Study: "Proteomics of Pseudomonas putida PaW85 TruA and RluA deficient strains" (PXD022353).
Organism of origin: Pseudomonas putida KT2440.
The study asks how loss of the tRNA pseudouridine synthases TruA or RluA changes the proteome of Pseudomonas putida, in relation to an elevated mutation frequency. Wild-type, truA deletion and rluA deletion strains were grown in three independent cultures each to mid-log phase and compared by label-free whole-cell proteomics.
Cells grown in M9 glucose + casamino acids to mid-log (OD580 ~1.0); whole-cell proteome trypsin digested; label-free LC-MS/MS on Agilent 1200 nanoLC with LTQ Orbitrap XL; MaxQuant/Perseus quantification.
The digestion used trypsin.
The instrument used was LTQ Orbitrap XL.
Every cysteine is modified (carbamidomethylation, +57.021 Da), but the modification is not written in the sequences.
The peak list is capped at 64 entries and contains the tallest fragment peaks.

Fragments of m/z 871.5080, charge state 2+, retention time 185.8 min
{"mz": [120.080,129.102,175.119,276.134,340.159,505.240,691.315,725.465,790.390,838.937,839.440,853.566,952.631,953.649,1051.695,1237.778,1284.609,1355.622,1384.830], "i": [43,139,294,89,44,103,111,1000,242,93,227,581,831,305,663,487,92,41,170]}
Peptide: AGTQFWVVKPALGLVR
Confidence in the match: good
Modified residues: none | Chemical formula: C83H132N22O19 | Monoisotopic mass: 1741.0039 Da | Precursor neutral mass: 1741.001 Da | Order not fixed by the main ion series: A1-Q4, P10-V15
Peak annotations:
- 120.080: immonium F
- 175.119: y1
- 276.134: internal-QF
- 340.159: b4-H2O
- 505.240: b5
- 691.315: b6
- 725.465: y7
- 790.390: b7
- 853.566: y8
- 952.631: y9
- 1051.695: y10
- 1237.778: y11
- 1384.830: y12